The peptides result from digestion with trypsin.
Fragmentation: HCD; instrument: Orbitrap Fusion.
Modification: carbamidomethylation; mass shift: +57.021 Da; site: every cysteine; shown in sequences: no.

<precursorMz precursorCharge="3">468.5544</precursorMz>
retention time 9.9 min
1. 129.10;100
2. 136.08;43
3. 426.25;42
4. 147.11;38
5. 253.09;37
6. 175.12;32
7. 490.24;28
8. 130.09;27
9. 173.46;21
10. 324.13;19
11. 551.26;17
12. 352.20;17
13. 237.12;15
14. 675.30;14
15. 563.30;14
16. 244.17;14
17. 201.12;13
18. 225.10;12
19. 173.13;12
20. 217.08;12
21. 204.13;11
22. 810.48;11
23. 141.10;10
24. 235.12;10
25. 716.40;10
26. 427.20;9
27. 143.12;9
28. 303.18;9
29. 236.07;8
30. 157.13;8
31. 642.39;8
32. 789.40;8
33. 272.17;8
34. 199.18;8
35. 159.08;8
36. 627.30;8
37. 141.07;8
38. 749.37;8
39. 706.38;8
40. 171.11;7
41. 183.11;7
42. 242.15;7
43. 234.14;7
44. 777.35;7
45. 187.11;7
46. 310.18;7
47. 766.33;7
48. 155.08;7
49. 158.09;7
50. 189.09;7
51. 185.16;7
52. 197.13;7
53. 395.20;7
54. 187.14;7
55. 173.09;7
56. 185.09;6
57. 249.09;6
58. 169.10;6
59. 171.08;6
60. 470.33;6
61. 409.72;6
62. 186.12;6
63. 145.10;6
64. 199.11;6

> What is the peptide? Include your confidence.
DHALNPEHPAM[Oxidation]R
Certainty: 0.99
Other possibilities: -

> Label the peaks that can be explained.
y1-17 at 158.09, y1 at 175.12, a2 at 225.10, b2 at 253.09, b3 at 324.13, y7-64^2+ at 395.20, y4-64 at 426.25, y7^2+ at 427.20, y4 at 490.24, b5 at 551.26, y5-64 at 563.30, y5 at 627.30, b7 at 777.35, y7-64 at 789.40